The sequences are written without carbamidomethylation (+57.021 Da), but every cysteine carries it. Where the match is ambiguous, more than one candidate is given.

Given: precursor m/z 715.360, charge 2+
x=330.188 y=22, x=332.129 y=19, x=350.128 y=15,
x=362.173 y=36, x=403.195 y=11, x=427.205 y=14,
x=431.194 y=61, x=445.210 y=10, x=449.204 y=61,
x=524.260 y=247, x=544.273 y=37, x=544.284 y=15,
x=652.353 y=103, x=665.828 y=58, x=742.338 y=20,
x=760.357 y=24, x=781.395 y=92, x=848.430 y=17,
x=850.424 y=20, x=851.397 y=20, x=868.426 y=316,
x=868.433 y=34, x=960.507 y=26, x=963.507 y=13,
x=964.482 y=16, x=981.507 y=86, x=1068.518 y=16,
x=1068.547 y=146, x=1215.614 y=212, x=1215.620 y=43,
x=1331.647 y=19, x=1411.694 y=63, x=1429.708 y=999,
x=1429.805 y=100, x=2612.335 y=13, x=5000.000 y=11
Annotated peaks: 427.205 = y(3), 524.260 = y(4), 652.353 = y(5), 868.426 = y(7), 981.507 = y(8), 1068.547 = y(9), 1215.614 = y(10), 665.828 = y(11)(2+), 362.173 = b(3), 449.204 = b(4), 850.424 = y(7)-H2O, 851.397 = y(7)-NH3, 963.507 = y(8)-H2O, 964.482 = y(8)-NH3, 431.194 = b(4)-H2O, 544.273 = b(5)-H2O, 760.357 = b(7)-H2O, 1429.708 = parent
Assignment: VDFSITDKPHDR (0.99)
PTMs: none | Explained intensity: 82% | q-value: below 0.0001 | Source protein: RRM domain-containing protein (XAT740_LOCUS28356, A0A815D1V6) | Stretches of unproven order: T6-D7, H10-R12

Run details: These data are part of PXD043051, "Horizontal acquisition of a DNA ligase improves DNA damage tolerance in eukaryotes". Species sampled: Adineta vaga. Sample details: material: whole animal soluble protein extract. The enzyme used for digestion was trypsin. Spectrometer: timsTOF Pro.